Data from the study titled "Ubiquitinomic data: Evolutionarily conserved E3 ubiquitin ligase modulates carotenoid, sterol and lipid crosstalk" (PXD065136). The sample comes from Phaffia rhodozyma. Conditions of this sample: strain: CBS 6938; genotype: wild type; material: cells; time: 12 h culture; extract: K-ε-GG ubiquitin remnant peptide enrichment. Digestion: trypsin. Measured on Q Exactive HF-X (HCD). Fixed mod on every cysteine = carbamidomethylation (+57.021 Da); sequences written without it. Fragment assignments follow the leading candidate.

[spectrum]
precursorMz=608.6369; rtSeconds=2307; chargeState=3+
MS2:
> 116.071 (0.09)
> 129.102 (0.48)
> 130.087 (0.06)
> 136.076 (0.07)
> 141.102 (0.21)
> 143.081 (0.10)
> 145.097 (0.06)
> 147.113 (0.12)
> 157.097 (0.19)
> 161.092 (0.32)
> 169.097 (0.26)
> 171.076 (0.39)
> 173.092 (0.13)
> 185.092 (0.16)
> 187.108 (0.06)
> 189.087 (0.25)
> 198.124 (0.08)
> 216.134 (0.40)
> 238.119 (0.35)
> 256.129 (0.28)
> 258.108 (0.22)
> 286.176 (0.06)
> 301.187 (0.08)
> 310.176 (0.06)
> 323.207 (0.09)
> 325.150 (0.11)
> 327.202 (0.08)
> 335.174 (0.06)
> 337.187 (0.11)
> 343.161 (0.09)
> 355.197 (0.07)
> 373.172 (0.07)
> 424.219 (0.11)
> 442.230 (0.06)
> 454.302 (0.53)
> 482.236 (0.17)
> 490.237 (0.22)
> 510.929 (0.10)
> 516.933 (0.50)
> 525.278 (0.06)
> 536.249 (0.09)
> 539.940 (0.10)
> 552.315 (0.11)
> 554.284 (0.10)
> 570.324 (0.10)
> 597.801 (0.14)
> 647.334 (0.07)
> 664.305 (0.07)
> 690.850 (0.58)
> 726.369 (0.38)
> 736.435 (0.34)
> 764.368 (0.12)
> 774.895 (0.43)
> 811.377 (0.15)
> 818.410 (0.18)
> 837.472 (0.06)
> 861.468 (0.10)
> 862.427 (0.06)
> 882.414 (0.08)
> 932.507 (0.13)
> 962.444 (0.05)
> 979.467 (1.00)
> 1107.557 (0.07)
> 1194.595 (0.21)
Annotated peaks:
* 147.113 = y1 +K
* 335.174 = y3 +GM
* 536.249 = y5 +NS
* 664.305 = y6 +Q
* 811.377 = y7 +F
* 882.414 = y8 +A
* 979.467 = y9 +P
* 490.237 = y9^2
* 1107.557 = y10 +K
* 554.284 = y10^2
* 1194.595 = y11 +S
* 597.801 = y11^2
* 647.334 = y12^2 +V
* 690.850 = y13^2 +S
* 726.369 = y14^2 +A
* 774.895 = y15^2 +P
* 516.933 = y15^3
* 818.410 = y16^2 +S
* 189.087 = b2 +TS
* 373.172 = b4 +SP
* 129.102 = y1-H2O
* 130.087 = y1-NH3
* 962.444 = y9-NH3
* 171.076 = b2-H2O
* 258.108 = b3-H2O
* 161.092 = a2
* 141.102 = int PA-CO
* 157.097 = int SP-CO
* 169.097 = int PA
* 185.092 = int SP
* 187.108 = int SV
* 198.124 = int SK-H2O
* 216.134 = int SK
* 238.119 = int SPA-H2O
* 256.129 = int SPA
* 343.161 = int SSPA
* 355.197 = int PASV
* 442.230 = int PASVS
* 570.324 = int PASVSK
Best match: TSSPASVSKPAFQNSGMK
Match probability: 99%
Other contenders: none close
PTMs: none; Theoretical neutral mass: 1822.8883 Da; Mass error: +0.3 ppm; Bonds covered: 14 of 17; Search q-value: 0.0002; Protein match: Coatomer subunit delta (A0A0F7SJT5); Location: 218-235; Neutral mass: 1822.889 Da; Residues whose order the peaks leave open: T1-S2, N14-S15, G16-M17
Probably mixed in: TAIATTAISSPGK/2 at m/z 609.34, with b2 173.092, b3 286.176, y3 301.187, y9 861.468, y10 932.507